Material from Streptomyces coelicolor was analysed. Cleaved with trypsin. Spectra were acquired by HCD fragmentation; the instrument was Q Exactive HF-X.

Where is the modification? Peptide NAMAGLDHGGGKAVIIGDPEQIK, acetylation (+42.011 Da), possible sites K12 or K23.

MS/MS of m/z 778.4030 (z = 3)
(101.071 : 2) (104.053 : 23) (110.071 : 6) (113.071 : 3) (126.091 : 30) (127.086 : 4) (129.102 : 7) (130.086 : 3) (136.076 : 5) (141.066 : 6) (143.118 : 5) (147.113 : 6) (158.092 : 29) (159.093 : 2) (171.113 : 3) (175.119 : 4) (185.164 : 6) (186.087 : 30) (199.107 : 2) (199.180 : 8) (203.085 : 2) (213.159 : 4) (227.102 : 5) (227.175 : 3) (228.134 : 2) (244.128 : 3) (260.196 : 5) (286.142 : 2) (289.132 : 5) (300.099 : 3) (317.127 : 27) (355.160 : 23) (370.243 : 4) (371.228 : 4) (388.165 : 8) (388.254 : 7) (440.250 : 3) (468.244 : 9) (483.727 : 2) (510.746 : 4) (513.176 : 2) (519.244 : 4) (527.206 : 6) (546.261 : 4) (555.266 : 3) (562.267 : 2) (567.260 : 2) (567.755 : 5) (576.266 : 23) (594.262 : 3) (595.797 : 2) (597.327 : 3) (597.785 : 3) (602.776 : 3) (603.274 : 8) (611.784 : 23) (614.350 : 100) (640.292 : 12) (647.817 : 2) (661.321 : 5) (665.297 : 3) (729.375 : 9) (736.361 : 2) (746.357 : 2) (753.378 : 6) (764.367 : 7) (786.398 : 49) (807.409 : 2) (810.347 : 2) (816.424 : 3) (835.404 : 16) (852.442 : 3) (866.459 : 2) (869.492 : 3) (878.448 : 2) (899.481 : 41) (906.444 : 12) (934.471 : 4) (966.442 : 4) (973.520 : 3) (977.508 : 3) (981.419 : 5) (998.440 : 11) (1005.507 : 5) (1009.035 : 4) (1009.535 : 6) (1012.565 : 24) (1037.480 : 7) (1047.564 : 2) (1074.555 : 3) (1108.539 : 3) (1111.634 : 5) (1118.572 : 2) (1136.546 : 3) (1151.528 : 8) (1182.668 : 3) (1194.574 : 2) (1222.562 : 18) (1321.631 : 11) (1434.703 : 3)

Modification at K12 explains y5 at 614.350, y7 at 786.398 and y8 at 899.481; modification at K23 does not. Localized to K12: NAMAGLDHGGGK(ac)AVIIGDPEQIK.

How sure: confident, 99%
Fragment assignments: imm. Q 101.071, imm. M 104.053, imm. H 110.071, imm. K(ac)-NH3 126.091, y1-H2O 129.102, y1-NH3 130.086, imm. K(ac) 143.118, y1 147.113, a2 158.092, a2 isotope 159.093, GL internal 171.113, VI-CO internal 185.164, b2 186.087, PE-CO internal 199.107, II-CO internal 199.180, AM internal 203.085, VI internal 213.159, PE internal 227.102, II internal 227.175, GK(ac) internal 228.134, y2 260.196, GLD internal 286.142, a3 289.132, b3-NH3 300.099, b3 317.127, PEQ internal 355.160, y3-H2O 370.243, y3-NH3 371.228, b4 388.165, y3 388.254, PEQI internal 468.244, b12-H2O++ 567.260, b12-NH3++ 567.755, b12++ 576.266, y5-NH3 597.327, b13-H2O++ 602.776, b13-NH3++ 603.274, b13++ 611.784, y5 614.350, b14++ 661.321, y6 729.375, y7 786.398, b8 810.347, y8 899.481, y19++ 973.520, b11 981.419, y20++ 1009.035, y20++ isotope 1009.535, y9 1012.565, y21++ 1074.555, y10 1111.634, b12 1151.528, y11 1182.668, a13 1194.574, b13 1222.562, b14 1321.631, b15 1434.703